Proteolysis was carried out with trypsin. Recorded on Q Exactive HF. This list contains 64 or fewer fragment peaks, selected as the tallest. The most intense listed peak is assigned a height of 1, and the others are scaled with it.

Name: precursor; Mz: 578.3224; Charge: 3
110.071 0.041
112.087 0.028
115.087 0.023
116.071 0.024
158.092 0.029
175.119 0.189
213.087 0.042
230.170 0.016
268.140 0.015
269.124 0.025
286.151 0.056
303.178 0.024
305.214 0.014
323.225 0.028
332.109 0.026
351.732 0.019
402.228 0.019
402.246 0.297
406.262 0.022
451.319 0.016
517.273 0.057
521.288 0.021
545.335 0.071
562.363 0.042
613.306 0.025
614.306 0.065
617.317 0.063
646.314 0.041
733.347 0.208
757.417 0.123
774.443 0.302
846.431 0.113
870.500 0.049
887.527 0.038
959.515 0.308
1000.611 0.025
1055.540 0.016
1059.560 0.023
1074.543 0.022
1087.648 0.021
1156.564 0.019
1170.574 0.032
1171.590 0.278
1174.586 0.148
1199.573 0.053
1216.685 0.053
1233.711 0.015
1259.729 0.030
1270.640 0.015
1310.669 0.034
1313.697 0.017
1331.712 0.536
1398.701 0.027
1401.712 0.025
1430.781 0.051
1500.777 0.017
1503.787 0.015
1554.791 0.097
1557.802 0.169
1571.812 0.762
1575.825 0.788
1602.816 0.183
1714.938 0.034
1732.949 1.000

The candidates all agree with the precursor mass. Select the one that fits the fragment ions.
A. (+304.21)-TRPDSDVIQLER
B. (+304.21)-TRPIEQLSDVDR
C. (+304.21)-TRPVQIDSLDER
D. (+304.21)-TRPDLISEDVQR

The answer is D.

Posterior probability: 0.99
Interpreted peaks:
immonium R-NH3: 112.087
y_1-NH3: 158.092
y_1: 175.119
int(PD): 213.087
y_2-NH3: 286.151
y_2: 303.178
whole tag: 305.214
int(SED): 332.109
y_3: 402.246
b_1: 406.262
y_4: 517.273
b_2-NH3: 545.335
b_2: 562.363
y_5: 646.314
y_6: 733.347
b_4-NH3: 757.417
b_4: 774.443
y_7: 846.431
b_5-NH3: 870.500
b_5: 887.527
y_8: 959.515
b_6: 1000.611
y_9: 1074.543
b_7: 1087.648
y_10: 1171.590
b_8: 1216.685
y_11-NH3: 1310.669
b_9-H2O: 1313.697
b_9: 1331.712
b_10: 1430.781
precursor: 1732.949